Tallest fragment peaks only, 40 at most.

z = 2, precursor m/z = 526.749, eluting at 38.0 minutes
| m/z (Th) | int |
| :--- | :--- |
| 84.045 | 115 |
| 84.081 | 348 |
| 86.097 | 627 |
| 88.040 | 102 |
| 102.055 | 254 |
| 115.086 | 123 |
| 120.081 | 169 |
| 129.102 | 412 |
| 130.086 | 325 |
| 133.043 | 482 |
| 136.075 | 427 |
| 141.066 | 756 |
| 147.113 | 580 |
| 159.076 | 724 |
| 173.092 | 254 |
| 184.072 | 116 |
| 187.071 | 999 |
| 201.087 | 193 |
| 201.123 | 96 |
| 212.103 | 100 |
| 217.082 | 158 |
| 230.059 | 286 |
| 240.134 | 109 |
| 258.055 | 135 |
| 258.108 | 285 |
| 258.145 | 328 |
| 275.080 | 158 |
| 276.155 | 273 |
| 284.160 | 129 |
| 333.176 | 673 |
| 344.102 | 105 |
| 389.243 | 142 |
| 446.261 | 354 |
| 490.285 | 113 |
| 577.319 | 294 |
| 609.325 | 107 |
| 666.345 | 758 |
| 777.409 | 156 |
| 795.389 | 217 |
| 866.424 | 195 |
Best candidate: ADAEGYLGEK (0.99)
PTMs: none
Chemical formula: C45H69N11O18
Calculated mass: 1051.4822 Da
Matched intensity: 70%
Bonds covered: 8 of 9
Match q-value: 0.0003
Observed mass: 1051.483 Da
Annotated peaks:
ion	m/z
immonium E-H2O	84.045
immonium K-NH3	84.081
immonium L/I	86.097
immonium D	88.040
immonium E	102.055
y1-H2O	129.102
y1-NH3	130.086
immonium Y	136.075
y1	147.113
a2	159.076
AE-CO internal	173.092
b2	187.071
AE internal	201.087
b3	258.108
y2-H2O	258.145
y2	276.155
y3	333.176
y4	446.261
y5	609.325
y6	666.345
y7	795.389
y8	866.424

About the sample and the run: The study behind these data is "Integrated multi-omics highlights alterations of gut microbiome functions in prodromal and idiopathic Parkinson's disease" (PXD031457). Proteins were subjected to digestion with trypsin. Spectrometer: Q Exactive HF.